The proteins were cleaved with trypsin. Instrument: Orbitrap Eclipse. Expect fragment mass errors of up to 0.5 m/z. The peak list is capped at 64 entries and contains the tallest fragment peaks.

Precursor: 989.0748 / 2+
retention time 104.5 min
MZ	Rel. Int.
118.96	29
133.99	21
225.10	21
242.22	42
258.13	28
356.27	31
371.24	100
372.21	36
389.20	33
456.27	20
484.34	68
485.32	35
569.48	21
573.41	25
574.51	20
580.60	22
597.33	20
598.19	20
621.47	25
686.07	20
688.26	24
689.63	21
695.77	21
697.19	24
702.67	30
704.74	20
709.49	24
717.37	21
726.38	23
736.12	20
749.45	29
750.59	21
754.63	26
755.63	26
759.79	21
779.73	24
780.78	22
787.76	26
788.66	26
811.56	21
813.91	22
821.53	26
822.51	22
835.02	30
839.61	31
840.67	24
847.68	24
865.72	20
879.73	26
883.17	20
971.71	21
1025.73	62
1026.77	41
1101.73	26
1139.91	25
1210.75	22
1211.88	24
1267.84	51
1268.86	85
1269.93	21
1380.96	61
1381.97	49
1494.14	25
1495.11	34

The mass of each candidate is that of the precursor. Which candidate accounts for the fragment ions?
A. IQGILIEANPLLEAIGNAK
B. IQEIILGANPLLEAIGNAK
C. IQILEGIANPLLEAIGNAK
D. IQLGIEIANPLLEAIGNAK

Answer: B

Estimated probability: 0.99
Explained peaks: 371.24 -> b(3), 484.34 -> b(4), 1025.73 -> y(10), 1380.96 -> y(14), 1267.84 -> y(13), 1381.97 -> y(14)+i, 242.22 -> b(2), 1026.77 -> y(10)+i, 372.21 -> b(3)+i, 389.20 -> y(4), 749.45 -> b(7)-H2O, 821.53 -> b(8)-NH3, 573.41 -> y(6), 1210.75 -> y(12), 569.48 -> a(5), 597.33 -> b(5)